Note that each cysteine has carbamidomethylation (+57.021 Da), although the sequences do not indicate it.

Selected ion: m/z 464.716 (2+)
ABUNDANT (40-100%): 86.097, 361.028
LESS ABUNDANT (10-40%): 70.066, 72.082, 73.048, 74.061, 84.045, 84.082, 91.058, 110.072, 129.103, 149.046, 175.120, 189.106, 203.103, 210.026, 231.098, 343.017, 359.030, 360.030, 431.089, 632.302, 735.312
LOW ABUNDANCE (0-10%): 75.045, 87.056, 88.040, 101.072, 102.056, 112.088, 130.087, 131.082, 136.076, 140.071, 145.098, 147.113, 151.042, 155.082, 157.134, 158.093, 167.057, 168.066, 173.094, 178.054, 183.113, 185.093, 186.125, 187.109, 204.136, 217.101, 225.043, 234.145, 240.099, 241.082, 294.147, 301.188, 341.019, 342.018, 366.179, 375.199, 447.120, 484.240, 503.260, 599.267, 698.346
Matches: {"TEVDSYSK": 0.90}
Modified residues: none
Matched intensity: 23%
Bonds covered: 5 of 7
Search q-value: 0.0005
Protein: Enolase-phosphatase E1 (FUG_LOCUS477656, A0A4V6YWQ3)
Residues: 200-207
Organism: Gibberella zeae
Observed mass: 927.417 Da
Peak assignments: 147.113: y1; 234.145: y2; 484.240: y4; 599.267: y5; 231.098: b2; 129.103: y1-18; 130.087: y1-17; 74.061: a1; 203.103: a2; 72.082: imm. V; 84.045: imm. E-18; 84.082: imm. K-17; 88.040: imm. D; 102.056: imm. E; 136.076: imm. Y

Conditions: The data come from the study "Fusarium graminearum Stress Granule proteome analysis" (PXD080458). This one is from Fusarium graminearum. Conditions of this sample: extract: stress granule-enriched fraction. Peptides were generated by digestion with trypsin. Which instrument? Q Exactive.